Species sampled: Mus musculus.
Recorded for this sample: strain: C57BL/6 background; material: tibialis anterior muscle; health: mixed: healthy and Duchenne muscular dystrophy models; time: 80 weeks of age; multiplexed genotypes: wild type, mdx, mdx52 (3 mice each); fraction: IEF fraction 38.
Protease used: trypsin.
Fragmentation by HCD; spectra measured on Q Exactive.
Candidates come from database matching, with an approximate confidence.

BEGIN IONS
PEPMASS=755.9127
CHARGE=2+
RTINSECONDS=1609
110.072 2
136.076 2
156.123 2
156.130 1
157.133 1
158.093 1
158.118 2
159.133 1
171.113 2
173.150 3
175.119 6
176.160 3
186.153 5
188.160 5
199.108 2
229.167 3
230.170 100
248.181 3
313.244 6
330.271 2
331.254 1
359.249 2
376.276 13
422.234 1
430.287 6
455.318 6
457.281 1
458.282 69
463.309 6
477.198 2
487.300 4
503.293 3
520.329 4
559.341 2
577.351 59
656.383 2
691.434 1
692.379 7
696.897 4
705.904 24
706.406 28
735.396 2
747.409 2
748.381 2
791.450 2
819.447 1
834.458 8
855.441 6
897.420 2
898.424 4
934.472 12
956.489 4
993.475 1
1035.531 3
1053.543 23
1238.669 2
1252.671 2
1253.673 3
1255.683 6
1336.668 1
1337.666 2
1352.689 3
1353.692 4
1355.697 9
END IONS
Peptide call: [TMT6plex]-K[Succinyl]PTYDGGSK[TMT6plex], 90%
Modifications: a TMT 6/10/11-plex tag on the N-terminus, succinylation on K1 and a TMT 6/10/11-plex tag on K9; Intensity explained: 65%; Bond coverage: 8 of 8; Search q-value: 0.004; Species: Mus musculus; Order not fixed by the main ion series: none
Fragment annotation:
- y1, 376.276
- y2, 463.309
- y3, 520.329
- y4, 577.351
- y5, 692.379
- y6, 855.441
- y7, 956.489
- y8, 1053.543
- b1, 458.282
- b3, 656.383
- b4, 819.447
- b5, 934.472
- y1-NH3, 359.249
- y4-H2O, 559.341
- y8-H2O, 1035.531
- a1, 430.287
- a4, 791.450
- internal PT-CO, 171.113
- internal PT, 199.108
- internal PTYD, 477.198
- immonium Y, 136.076
- cleaved tag, 230.170